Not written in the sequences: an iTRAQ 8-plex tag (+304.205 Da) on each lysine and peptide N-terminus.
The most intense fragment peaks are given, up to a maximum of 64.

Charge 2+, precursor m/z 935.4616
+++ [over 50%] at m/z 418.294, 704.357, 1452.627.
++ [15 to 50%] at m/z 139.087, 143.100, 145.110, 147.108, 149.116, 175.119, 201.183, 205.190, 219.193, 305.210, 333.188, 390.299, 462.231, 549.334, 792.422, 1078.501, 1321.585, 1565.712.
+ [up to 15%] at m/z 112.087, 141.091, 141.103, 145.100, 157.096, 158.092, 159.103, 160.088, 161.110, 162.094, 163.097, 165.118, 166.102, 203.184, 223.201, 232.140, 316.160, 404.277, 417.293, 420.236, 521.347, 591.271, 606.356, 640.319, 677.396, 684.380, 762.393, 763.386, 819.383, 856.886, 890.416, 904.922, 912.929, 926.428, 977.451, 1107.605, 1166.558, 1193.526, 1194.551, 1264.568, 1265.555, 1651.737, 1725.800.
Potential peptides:
1. IMGADTSADLEETGR [0.99]
Modified residues: only the fixed ones; Formula: C69[13C]7H128N21[15N]O30S; Calculated mass: 1868.9093 Da; Intensity explained: 56%; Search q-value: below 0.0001
Peaks accounted for:
112.087  Imm-R-NH3
158.092  y1-NH3
175.119  y1
232.140  y2
305.210  cleaved tag
316.160  y3-NH3
333.188  y3
390.299  a1
418.294  b1
462.231  y4
521.347  a2
549.334  b2
591.271  y5
606.356  b3
677.396  b4
704.357  y6
792.422  b5
819.383  y7
890.416  y8
977.451  y9
1078.501  y10
1166.558  b9
1193.526  y11
1264.568  y12
1321.585  y13
1452.627  y14

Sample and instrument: The specimen is from Acanthochromis polyacanthus. Experimental condition: material: whole brain; time: juvenile, 5 weeks old; extract: protein, tryptic peptides, SCX fractionated; mixed channels: control and elevated CO2 (short-term, long-term, inter-generational) for sensitive and tolerant parental phenotypes. Cleavage enzyme: trypsin. The instrument in this experiment was Q Exactive HF.